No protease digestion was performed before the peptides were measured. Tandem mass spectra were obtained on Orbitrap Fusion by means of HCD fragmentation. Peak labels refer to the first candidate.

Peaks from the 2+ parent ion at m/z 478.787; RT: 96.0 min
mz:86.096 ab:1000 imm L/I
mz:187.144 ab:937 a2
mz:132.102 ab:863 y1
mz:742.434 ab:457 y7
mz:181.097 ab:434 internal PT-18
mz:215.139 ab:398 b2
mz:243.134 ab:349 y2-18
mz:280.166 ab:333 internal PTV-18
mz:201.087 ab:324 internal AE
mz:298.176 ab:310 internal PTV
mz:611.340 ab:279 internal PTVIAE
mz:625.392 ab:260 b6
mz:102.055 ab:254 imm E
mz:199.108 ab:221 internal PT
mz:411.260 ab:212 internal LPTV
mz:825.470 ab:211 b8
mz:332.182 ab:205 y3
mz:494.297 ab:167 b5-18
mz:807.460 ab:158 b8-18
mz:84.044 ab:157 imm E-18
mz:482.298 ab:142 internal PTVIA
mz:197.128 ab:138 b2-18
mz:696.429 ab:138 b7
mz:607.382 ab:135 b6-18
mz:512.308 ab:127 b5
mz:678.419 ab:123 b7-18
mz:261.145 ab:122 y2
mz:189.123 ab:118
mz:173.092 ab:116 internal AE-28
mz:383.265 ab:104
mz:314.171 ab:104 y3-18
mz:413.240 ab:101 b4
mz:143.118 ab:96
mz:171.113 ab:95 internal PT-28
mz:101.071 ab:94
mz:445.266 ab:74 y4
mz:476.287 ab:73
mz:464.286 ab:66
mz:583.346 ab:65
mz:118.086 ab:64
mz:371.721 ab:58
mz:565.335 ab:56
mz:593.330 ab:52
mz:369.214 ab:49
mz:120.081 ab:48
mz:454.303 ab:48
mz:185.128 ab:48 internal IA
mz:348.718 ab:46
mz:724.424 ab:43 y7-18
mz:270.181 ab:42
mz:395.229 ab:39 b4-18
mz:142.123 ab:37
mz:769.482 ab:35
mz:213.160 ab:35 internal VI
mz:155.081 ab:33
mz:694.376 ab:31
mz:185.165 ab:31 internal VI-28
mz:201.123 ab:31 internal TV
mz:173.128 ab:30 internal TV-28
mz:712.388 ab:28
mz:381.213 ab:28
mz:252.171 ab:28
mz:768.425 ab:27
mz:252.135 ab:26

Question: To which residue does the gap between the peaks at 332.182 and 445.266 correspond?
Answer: The residue matching the gap of 113.084 is leucine or isoleucine (L/I), residue mass 113.084.

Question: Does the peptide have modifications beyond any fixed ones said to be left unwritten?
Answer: None to report.

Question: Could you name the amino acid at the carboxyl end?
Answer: Residue: leucine or isoleucine (L/I).

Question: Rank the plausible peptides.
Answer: TLPTVIAEL
Confidence in the match: 0.99
Other possibilities: none

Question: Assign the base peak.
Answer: Ion: imm L/I. m/z: 86.096. Corresponds to the immonium ion of leucine or isoleucine.

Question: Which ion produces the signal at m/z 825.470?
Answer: m/z 825.470 is labelled b8, which refers to the first 8 residues (TLPTVIAE), charge 1+.

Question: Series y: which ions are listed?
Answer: y1, y2, y3, y4 and y7.

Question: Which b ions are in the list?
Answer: b2, b4, b5, b6, b7 and b8.